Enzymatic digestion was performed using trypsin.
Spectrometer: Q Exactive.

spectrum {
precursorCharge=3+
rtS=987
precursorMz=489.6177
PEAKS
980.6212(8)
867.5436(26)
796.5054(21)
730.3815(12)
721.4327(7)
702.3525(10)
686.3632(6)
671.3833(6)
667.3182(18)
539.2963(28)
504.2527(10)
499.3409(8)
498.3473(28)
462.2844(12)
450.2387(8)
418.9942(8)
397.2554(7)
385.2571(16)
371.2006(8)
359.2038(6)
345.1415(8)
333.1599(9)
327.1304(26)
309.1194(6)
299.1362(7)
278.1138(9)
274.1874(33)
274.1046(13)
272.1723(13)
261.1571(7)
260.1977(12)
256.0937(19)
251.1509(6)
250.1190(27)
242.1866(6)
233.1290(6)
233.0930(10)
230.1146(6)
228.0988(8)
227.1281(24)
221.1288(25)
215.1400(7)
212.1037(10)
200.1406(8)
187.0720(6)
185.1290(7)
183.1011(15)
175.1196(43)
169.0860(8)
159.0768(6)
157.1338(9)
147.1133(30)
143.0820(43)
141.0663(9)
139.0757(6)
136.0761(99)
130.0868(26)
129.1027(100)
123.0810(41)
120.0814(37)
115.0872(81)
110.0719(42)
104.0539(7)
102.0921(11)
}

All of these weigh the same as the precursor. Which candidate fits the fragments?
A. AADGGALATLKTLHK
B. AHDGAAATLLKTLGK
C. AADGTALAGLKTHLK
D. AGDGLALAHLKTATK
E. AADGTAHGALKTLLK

C, sequence AADGTALAGLKTHLK. Number of matched b and y ions: 3 for A, 1 for B, 7 for C, 1 for D and 4 for E.

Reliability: 99%
Ions assigned: 110.07 Imm-H | 115.09 a2 | 129.10 y1-H2O | 130.09 y1-NH3 | 143.08 b2 | 147.11 y1 | 230.11 a3 | 242.19 y2-H2O | 256.09 int. DGT-H2O | 260.20 y2 | 274.10 int. DGT | 345.14 int. ADGT | 397.26 y3 | 796.51 y7 | 867.54 y8 | 980.62 y9